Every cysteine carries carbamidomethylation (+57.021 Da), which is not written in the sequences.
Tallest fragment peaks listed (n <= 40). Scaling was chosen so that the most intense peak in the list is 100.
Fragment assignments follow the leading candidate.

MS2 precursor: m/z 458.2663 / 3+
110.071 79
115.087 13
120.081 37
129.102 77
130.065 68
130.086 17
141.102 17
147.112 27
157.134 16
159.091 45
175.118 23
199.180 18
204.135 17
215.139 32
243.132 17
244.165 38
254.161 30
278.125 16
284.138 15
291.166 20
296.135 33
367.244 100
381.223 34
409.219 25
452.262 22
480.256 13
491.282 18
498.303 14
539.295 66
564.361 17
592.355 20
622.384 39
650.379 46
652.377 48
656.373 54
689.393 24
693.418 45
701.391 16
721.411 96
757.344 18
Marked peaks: 147.11 is y1 | 244.17 is y2 | 381.22 is y3 | 452.26 is y4 | 539.30 is y5 | 652.38 is y6 | 254.16 is b2 | 367.24 is b3 | 650.38 is b5 | 721.41 is b6 | 129.10 is y1-H2O | 130.09 is y1-NH3 | 175.12 is b3-H2O++ | 622.38 is a5 | 693.42 is a6 | 278.13 is internal SAH-H2O | 284.14 is internal PW | 296.14 is internal SAH | 409.22 is internal LSAH | 110.07 is Imm-H | 159.09 is Imm-W
Match: RPLPWALSAHPK [99%]
Chemical formula: C65H101N19O14 | Monoisotopic mass: 1371.7775 Da | Precursor mass error: -0.3 ppm | Backbone bonds with an ion: 9 of 11 | Source protein: Methylenetetrahydrofolate reductase (NADPH) (MTHFR, P42898) | Location: 345-356 | Organism: Homo sapiens | Observed mass: 1371.777 Da | Order not shown by the fragments: R1-P2, P4-W5

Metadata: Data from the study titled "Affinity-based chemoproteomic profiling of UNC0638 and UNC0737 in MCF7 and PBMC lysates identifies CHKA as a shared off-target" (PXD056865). Sample: Homo sapiens. Sample details: strain: MCF7; material: whole cell lysate; extract: affinity pull-down on immobilised UNC0965 (biotinylated UNC0638). The sample was digested using trypsin. The instrument used was Q Exactive. Fragments with a clear isotope pattern were recalculated as singly charged ions.